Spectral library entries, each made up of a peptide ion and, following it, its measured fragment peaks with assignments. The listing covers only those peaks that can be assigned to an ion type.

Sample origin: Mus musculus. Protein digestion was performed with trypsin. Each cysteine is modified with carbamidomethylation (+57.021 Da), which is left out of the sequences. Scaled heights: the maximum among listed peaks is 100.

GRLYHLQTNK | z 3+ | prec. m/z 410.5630
101.071	11	immonium Q
110.071	100	immonium H
129.102	75	y1-H2O
130.086	20	y1-NH3
136.076	31	immonium Y
147.113	29	y1
314.171	14	b5++
370.711	8	b6++
434.742	8	b7++
476.260	7	b8-H2O++
490.272	15	b4
627.336	24	b5
740.414	11	b6
Probability: 98%

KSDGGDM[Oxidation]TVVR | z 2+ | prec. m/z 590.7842
101.108	8	a1
175.119	15	y1
198.124	5	b2-H2O
199.107	4	b2-NH3
216.134	8	b2
331.160	10	b3
373.254	5	y3
557.341	14	y5-CH4SO
558.785	100	parent-CH4SO++
560.235	4	b6
581.776	15	parent-H2O++
582.269	10	parent-NH3++
621.336	9	y5
786.409	22	y8-CH4SO
850.409	20	y8
901.437	23	y9-CH4SO
965.429	22	y9
988.464	60	y10-CH4SO
1034.452	9	y10-H2O
1052.468	40	y10
Probability: 99%

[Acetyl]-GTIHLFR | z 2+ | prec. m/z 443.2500
110.072	50	immonium H
112.087	5	immonium R-NH3
120.081	39	immonium F
158.092	7	y1-NH3
173.092	6	a2
175.119	46	y1
183.076	5	b2-H2O
187.144	8	internal TI-CO
201.087	9	b2
215.138	6	internal TI
223.154	7	internal IH-CO
251.150	14	internal IH
286.669	56	y4++
296.159	5	b3-H2O
322.187	18	y2
343.211	10	y5++
434.247	11	parent-H2O++
435.271	44	y3
451.229	11	b4
572.331	100	y4
685.416	12	y5
Probability: 99%